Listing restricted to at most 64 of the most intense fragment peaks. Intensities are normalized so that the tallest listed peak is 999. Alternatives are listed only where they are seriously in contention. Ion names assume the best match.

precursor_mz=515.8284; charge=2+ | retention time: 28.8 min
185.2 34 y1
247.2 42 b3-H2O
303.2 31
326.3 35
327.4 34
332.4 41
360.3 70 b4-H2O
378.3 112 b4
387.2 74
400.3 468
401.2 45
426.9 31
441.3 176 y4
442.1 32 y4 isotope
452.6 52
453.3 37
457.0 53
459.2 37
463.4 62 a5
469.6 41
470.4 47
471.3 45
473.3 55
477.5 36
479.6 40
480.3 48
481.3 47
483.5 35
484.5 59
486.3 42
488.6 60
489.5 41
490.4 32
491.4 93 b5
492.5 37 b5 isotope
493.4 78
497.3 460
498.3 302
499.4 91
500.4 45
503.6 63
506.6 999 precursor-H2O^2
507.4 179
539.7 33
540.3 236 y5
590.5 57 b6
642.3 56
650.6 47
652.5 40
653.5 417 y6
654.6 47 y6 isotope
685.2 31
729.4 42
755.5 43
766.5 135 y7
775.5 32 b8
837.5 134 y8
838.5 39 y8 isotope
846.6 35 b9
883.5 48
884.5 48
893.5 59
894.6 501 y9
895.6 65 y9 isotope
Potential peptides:
1) K[+8.0142]GAILVNAAR[+10.0083] | 99%
Calculated monoisotopic mass: 1029.6414 Da
Intensity explained: 51%
Observed mass: 1029.642 Da

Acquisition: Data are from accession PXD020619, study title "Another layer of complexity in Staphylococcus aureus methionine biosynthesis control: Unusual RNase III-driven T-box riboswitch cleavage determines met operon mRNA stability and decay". Derived from Staphylococcus aureus subsp. aureus str. Newman. The peptides result from digestion with trypsin. Fragmentation by CID. Fragments were measured at unit resolution, so match them within 0.5 m/z.